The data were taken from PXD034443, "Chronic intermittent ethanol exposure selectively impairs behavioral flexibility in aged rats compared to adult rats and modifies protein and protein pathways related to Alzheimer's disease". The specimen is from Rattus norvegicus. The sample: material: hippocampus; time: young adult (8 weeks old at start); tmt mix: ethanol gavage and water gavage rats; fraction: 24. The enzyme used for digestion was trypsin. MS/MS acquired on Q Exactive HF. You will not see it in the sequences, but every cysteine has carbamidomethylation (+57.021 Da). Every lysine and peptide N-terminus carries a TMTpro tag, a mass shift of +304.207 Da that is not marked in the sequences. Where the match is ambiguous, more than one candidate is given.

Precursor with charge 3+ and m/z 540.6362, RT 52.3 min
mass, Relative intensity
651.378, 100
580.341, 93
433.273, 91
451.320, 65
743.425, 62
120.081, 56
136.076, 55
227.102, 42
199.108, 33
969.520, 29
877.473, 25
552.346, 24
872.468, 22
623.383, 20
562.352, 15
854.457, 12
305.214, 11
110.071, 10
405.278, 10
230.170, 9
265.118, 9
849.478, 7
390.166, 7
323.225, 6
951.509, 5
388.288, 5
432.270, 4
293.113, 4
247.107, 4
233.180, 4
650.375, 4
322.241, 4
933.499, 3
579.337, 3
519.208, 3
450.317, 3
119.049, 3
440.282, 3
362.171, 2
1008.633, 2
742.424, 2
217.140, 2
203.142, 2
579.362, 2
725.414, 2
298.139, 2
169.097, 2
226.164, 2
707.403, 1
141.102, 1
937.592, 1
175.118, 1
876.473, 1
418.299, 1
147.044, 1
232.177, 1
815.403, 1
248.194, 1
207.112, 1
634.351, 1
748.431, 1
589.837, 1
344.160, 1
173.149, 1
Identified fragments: 451.320 [y(1) +K], 226.164 [y(1) 2+], 743.425 [y(3) +YE], 872.468 [y(4) +E], 969.520 [y(5) +P], 433.273 [b(1) +Q], 580.341 [b(2) +F], 651.378 [b(3) +A], 748.431 [b(4) +P], 877.473 [b(5) +E], 562.352 [y(2)-H2O], 725.414 [y(3)-H2O], 854.457 [y(4)-H2O], 951.509 [y(5)-H2O], 634.351 [b(3)-NH3], 405.278 [a(1)], 552.346 [a(2)], 623.383 [a(3)], 849.478 [a(5)], 141.102 [int(AP-CO)], 169.097 [int(AP)], 199.108 [int(PE-CO)], 227.102 [int(PE)], 265.118 [int(EY-CO)], 293.113 [int(EY)], 298.139 [int(APE)], 390.166 [int(PEY)], 519.208 [int(PEYE)], 120.081 [Imm-F], 136.076 [Imm-Y], 305.214 [cleaved tag]
ID: QFAPEYEK
How sure: 99%
Mods: only the fixed ones
Molecular formula: C63[13C]14H116N12[15N]4O21
Precursor error: +1.0 ppm
Backbone bonds with an ion: 6 of 7
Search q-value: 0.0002
Protein: Protein disulfide-isomerase A4 (Pdia4, P38659)
Location: 94-101
Measured neutral mass: 1618.887 Da